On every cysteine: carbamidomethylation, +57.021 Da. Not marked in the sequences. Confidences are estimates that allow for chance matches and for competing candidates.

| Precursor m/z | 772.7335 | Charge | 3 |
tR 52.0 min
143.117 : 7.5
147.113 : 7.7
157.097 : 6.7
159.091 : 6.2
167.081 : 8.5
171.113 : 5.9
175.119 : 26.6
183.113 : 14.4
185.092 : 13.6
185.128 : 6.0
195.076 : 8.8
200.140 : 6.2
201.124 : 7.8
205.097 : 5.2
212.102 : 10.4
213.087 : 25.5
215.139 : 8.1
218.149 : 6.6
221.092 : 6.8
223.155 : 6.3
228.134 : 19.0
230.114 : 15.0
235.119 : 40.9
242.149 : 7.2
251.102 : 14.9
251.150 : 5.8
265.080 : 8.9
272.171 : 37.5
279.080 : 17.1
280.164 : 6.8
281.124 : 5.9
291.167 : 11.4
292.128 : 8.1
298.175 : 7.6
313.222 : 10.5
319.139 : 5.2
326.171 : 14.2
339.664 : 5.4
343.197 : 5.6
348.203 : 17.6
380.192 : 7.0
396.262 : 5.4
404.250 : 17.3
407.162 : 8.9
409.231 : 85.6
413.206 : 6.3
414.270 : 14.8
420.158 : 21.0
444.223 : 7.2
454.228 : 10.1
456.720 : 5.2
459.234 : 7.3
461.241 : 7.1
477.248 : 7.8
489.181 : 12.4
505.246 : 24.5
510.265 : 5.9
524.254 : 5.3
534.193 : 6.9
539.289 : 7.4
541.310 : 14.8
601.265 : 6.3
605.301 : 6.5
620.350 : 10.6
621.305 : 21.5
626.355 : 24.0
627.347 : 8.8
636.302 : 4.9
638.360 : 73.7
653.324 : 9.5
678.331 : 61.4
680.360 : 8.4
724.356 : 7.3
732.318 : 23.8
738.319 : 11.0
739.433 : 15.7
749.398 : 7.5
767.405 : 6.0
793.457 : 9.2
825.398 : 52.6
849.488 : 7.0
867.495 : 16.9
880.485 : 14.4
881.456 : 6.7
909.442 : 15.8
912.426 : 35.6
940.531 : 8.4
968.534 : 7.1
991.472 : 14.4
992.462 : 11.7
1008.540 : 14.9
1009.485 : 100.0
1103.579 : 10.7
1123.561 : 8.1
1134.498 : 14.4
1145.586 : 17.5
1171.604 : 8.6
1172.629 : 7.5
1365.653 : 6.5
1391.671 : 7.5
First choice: KATLPDLQYDYGALEPHISGK
Assignment confidence: very high
PTMs: none
Theoretical neutral mass: 2315.1798 Da
Error: -0.5 ppm
Intensity explained: 28%
Bonds covered: 15 of 20
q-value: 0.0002
From protein: Superoxide dismutase (MMYC01_204721, A0A175W7X9)
Residues: 37-57
Species: Madurella mycetomatis
Precursor neutral mass: 2315.179 Da
Cleavage: one end was not made by the enzyme
Order not shown by the fragments: K1-A2, T3-L4, P5-D6, Y9-D10, S19-G20
Fragment matches: y1 (147.11) | y3 (291.17) | y4 (404.25) | y5 (541.31) | y6 (638.36) | y7 (767.41) | y8 (880.49) | y10 (1008.54) | y11 (1171.60) | b2 (200.14) | b4 (414.27) | b6 (626.36) | b7 (739.43) | b8 (867.50) | b10 (1145.59) | b12 (1365.65) | y6-H2O (620.35) | y7-H2O (749.40) | b2-NH3 (183.11) | b4-H2O (396.26) | b8-H2O (849.49) | GAL internal (242.15) | YGA internal (292.13) | LPD internal (326.17) | PHI internal (348.20) | PDLQ internal (454.23) | LEPH internal (477.25) | PDLQYD internal (732.32)

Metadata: Material from Madurella mycetomatis was analysed. Conditions of this sample: strain: MM55; material: mycelia; treatment: iron limitation; time: 7 days; medium: iron-deplete yeast nitrogen base with glucose and glutamine, pH 6.5; extract: SDS lysate, FASP tryptic digest. Proteolysis: trypsin. Fragmentation: HCD; instrument: Q Exactive.